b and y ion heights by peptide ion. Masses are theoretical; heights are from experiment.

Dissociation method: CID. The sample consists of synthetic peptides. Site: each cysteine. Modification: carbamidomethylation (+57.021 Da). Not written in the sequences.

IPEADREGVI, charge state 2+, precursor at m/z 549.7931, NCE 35
211.144[2] (b2)|288.192[3] (y3)
340.187[1] (b3)|444.725[4] (y8(2+))
484.246[2] (b9(2+))|493.251[100] (y9(2+))
526.251[2] (b5)|573.336[5] (y5)
688.362[4] (y6)|759.400[11] (y7)
811.394[2] (b7)|888.442[11] (y8)
985.495[4] (y9)

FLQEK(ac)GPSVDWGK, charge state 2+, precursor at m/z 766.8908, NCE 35
261.160[2] (b2)|389.218[6] (b3)
390.214[20] (y3)|505.241[37] (y4)
508.264[2] (y9(2+))|518.261[8] (b4)
604.309[4] (y5)|636.815[36] (y11(2+))
688.366[44] (b5)|691.341[8] (y6)
693.838[5] (b12(2+))|745.388[22] (b6)
788.394[37] (y7)|845.415[100] (y8)
929.473[3] (b8)|1015.521[25] (y9)
1028.541[16] (b9)|1143.568[20] (b10)
1144.563[31] (y10)|1272.622[6] (y11)
1329.647[17] (b11)|1386.669[4] (b12)

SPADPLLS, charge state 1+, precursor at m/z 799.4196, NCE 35
371.156[8] (b4)|429.271[21] (y4)
468.209[1] (b5)|544.298[4] (y5)
581.293[15] (b6)|694.377[100] (b7)
712.388[1] (y7)

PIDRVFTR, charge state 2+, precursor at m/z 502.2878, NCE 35
175.119[21] (y1)|211.144[6] (b2)
241.640[1] (b4(2+))|276.167[5] (y2)
326.171[5] (b3)|339.706[100] (y5(2+))
364.708[1] (b6(2+))|397.219[10] (y6(2+))
415.232[2] (b7(2+))|423.235[11] (y3)
453.761[6] (y7(2+))|482.272[14] (b4)
522.303[17] (y4)|581.341[5] (b5)
678.405[3] (y5)|728.409[10] (b6)
793.432[1] (y6)|829.457[15] (b7)

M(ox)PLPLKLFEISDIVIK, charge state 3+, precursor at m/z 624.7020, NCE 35
245.095[17] (b2)|260.197[5] (y2)
294.192[9] (y5(2+))|337.708[1] (y6(2+))
348.709[1] (b6(2+))|358.180[26] (b3)
359.265[7] (y3)|394.250[4] (y7(2+))
405.251[6] (b7(2+))|455.232[4] (b4)
458.771[2] (y8(2+))|472.349[15] (y4)
478.786[11] (b8(2+))|532.305[7] (y9(2+))
543.307[24] (b9(2+))|568.316[17] (b5)
587.376[26] (y5)|588.847[33] (y10(2+))
599.849[82] (b10(2+))|643.365[3] (b11(2+))
652.895[6] (y11(2+))|674.408[46] (y6)
696.411[6] (b6)|700.878[16] (b12(2+))
709.437[6] (y12(2+))|757.420[100] (b13(2+))
787.492[33] (y7)|806.955[16] (b14(2+))
809.495[7] (b7)|814.505[56] (y14(2+))
863.497[37] (b15(2+))|916.535[18] (y8)
956.564[2] (b8)|1063.603[9] (y9)
1085.606[6] (b9)|1176.688[2] (y10)

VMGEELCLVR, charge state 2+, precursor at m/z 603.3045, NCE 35
175.119[3] (y1)|231.116[9] (b2)
274.187[7] (y2)|288.138[4] (b3)
387.271[9] (y3)|395.218[1] (y6(2+))
417.180[7] (b4)|488.250[8] (y8(2+))
546.223[14] (b5)|547.302[29] (y4)
553.770[29] (y9(2+))|659.307[11] (b6)
660.386[21] (y5)|789.429[26] (y6)
819.338[6] (b7)|918.471[9] (y7)
932.422[7] (b8)|975.493[100] (y8)
1031.490[17] (b9)|1106.533[4] (y9)

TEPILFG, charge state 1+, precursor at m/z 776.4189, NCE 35
328.150[2] (b3)|336.192[2] (y3)
441.234[10] (b4)|546.329[85] (y5)
554.318[55] (b5)|701.387[100] (b6)

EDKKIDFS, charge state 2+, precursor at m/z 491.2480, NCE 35
253.118[50] (y2)|369.213[100] (y6(2+))
426.727[50] (y7(2+))|438.727[38] (b7(2+))
609.324[25] (y5)|729.378[25] (b6)
737.419[25] (y6)

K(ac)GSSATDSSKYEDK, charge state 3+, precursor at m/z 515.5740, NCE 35
147.113[2] (y1)|196.095[1] (y3(2+))
201.603[3] (b4(2+))|228.134[29] (b2)
237.121[2] (b5(2+))|262.140[42] (y2)
287.645[5] (b6(2+))|315.166[15] (b3)
341.674[3] (y5(2+))|345.159[2] (b7(2+))
385.190[4] (y6(2+))|388.675[4] (b8(2+))
391.182[4] (y3)|402.198[5] (b4)
428.706[61] (y7(2+))|432.191[5] (b9(2+))
473.235[11] (b5)|486.219[15] (y8(2+))
496.238[10] (b10(2+))|536.743[7] (y9(2+))
554.246[16] (y4)|572.262[9] (y10(2+))
574.283[2] (b6)|577.770[4] (b11(2+))
615.778[39] (y11(2+))|642.291[31] (b12(2+))
659.294[97] (y12(2+))|682.341[9] (y5)
687.805[100] (y13(2+))|689.310[27] (b7)
699.805[35] (b13(2+))|769.373[7] (y6)
776.342[3] (b8)|856.405[6] (y7)
971.432[7] (y8)|991.469[4] (b10)
1072.479[3] (y9)

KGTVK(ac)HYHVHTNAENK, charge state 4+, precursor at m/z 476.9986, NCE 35
147.113[1] (y1)|261.156[19] (y2)
338.667[9] (y6(2+))|347.206[4] (b6(2+))
386.240[2] (b4)|390.198[2] (y3)
404.863[7] (y10(3+))|407.196[3] (y7(2+))
410.556[3] (b10(3+))|428.737[5] (b7(2+))
444.239[7] (b11(3+))|450.550[4] (y11(3+))
456.730[7] (y8(2+))|461.235[15] (y4)
482.253[3] (b12(3+))|497.267[3] (b8(2+))
505.932[6] (b13(3+))|507.252[4] (y12(3+))
525.260[7] (y9(2+))|540.274[5] (y13(3+))
546.801[3] (b9(2+))|548.946[30] (b14(3+))
556.345[1] (b5)|573.957[7] (y14(3+))
575.278[14] (y5)|586.961[63] (b15(3+))
592.964[100] (y15(3+))|606.791[22] (y10(2+))
615.331[12] (b10(2+))|665.854[3] (b11(2+))
675.321[9] (y11(2+))|676.326[10] (y6)
693.404[2] (b6)|722.876[1] (b12(2+))
758.394[6] (b13(2+))|760.374[2] (y12(2+))
809.908[1] (y13(2+))|813.385[3] (y7)
822.916[4] (b14(2+))

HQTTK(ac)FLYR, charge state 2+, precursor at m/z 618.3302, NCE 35
266.125[23] (b2)|338.182[10] (y2)
367.172[3] (b3)|435.248[1] (y6(2+))
451.266[8] (y3)|531.274[3] (b8(2+))
549.801[11] (y8(2+))|598.335[13] (y4)
638.326[3] (b5)|768.440[7] (y5)
785.394[3] (b6)|869.488[18] (y6)
898.478[6] (b7)|970.536[100] (y7)
1061.542[5] (b8)|1098.594[32] (y8)

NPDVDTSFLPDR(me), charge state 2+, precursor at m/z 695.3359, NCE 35
212.103[6] (b2)|304.162[7] (y2)
327.130[4] (b3)|374.703[1] (y6(2+))
401.214[94] (y3)|425.227[3] (y7(2+))
426.198[27] (b4)|482.740[2] (y8(2+))
514.298[40] (y4)|532.275[9] (y9(2+))
541.225[20] (b5)|589.788[21] (y10(2+))
638.314[56] (y11(2+))|642.273[16] (b6)
661.367[39] (y5)|729.305[9] (b7)
748.399[35] (y6)|849.446[31] (y7)
876.373[14] (b8)|964.473[100] (y8)
989.457[49] (b9)|1063.542[32] (y9)
1086.510[4] (b10)|1178.569[7] (y10)
1201.537[6] (b11)